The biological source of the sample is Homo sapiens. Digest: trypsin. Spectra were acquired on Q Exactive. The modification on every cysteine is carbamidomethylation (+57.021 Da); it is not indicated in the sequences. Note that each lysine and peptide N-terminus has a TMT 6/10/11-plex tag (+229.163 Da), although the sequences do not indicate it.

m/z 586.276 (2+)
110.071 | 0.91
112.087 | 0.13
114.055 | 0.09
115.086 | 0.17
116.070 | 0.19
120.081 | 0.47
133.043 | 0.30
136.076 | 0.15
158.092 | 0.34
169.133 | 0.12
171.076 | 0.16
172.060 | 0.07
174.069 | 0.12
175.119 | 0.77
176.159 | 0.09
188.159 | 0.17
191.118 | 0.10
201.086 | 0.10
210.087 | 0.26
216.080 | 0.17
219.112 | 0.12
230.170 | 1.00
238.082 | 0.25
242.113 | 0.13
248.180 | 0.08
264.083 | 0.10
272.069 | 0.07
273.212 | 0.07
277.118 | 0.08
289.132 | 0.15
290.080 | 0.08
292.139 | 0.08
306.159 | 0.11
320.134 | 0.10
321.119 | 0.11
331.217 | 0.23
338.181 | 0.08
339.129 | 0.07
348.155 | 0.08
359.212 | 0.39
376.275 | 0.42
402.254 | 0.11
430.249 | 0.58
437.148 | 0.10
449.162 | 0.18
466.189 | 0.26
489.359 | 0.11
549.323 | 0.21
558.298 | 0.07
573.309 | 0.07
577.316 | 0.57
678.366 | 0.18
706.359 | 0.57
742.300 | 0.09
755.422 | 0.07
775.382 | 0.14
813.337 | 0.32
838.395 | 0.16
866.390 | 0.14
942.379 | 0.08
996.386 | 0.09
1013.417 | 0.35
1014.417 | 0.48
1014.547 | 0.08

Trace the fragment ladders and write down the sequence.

Precursor record: m/z 586.276 | charge 2+ | neutral mass 1170.537 Da.

Stepping through the y ions from the C-terminus, beginning from water plus a proton (19.018):
y1 175.119: +156.101 = R
y2 306.159: +131.040 = M
y3 466.189: +160.030 = C(+57.02)
y5 742.300: +276.111 = a gap, perhaps E + F
y6 813.337: +71.037 = A
Final y -> MH+: 358.21 = E with the terminal +229.16

The b series goes from the N-terminus, and its starting value is a proton (1.007):
b1 359.212: +358.205 = E with the terminal +229.16
b2 430.249: +71.037 = A
b3 577.316: +147.067 = F
b4 706.359: +129.043 = E
b5 866.390: +160.031 = C(+57.02)
From: last b ion; to: whole peptide (MH+ - H2O); difference: 287.14 = a gap, perhaps M + R, or T + W

The peptide that matches is EAFECMR, with a calculated mass of 1170.536 Da.

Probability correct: 99%
Ion assignments:
| m/z | ion |
|---|---|
| 112.087 | imm(R-NH3) |
| 120.081 | imm(F) |
| 133.043 | imm(C(cam)) |
| 158.092 | y1-NH3 |
| 175.119 | y1 |
| 191.118 | int AF-CO |
| 219.112 | int AF |
| 230.170 | tag ion |
| 272.069 | int EC-H2O |
| 277.118 | int FE |
| 289.132 | y2-NH3 |
| 290.080 | int EC |
| 306.159 | y2 |
| 331.217 | a1 |
| 348.155 | int AFE |
| 359.212 | b1 |
| 402.254 | a2 |
| 430.249 | b2 |
| 437.148 | int FEC |
| 449.162 | y3-NH3 |
| 466.189 | y3 |
| 549.323 | a3 |
| 577.316 | b3 |
| 678.366 | a4 |
| 706.359 | b4 |
| 742.300 | y5 |
| 813.337 | y6 |
| 838.395 | a5 |
| 866.390 | b5 |